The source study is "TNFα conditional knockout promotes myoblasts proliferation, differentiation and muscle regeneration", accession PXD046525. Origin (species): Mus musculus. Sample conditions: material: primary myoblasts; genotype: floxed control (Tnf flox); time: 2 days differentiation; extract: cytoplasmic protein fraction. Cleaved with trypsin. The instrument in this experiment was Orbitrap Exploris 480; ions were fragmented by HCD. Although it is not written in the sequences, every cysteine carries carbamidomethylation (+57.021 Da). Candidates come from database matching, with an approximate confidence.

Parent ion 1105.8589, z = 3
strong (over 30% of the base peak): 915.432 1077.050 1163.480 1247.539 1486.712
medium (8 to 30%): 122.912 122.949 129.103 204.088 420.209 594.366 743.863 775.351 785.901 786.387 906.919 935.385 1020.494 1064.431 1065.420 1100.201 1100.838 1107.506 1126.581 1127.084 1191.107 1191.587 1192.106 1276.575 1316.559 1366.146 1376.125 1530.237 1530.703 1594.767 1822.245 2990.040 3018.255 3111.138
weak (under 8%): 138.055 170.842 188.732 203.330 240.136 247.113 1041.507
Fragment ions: 420.209 y(4), 775.351 y(7) +PEE, 935.385 y(8) +C, 1064.431 y(9) +E, 1163.480 y(10) +V, 1276.575 y(11) +L, 1486.712 y(13) +PL, 743.863 y(13)(2+), 785.901 b(13)(2+), 915.432 b(16)(2+) +SGD, 1020.494 b(18)(2+) +PL, 1077.050 b(19)(2+) +L, 1126.581 b(20)(2+) +V, 1191.107 b(21)(2+) +E, 129.103 y(1)-18, 1107.506 y(20)-17(2+), 240.136 b(2)-18, 906.919 b(16)-17(2+), 1100.201 p-17(3+), 1127.084 b(20)(2+) iso1
Best match: KEEQAETLREENISGDPLLVECPEESEGK (90%)
PTMs: only the fixed ones; Elemental formula: C137H223N37O56S; Calculated monoisotopic mass: 3314.5460 Da; Precursor mass error: +2.7 ppm; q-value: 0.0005; Protein match: Microtubule-actin cross-linking factor 1, isoforms 1/2/3/4 (Macf1, Q9QXZ0)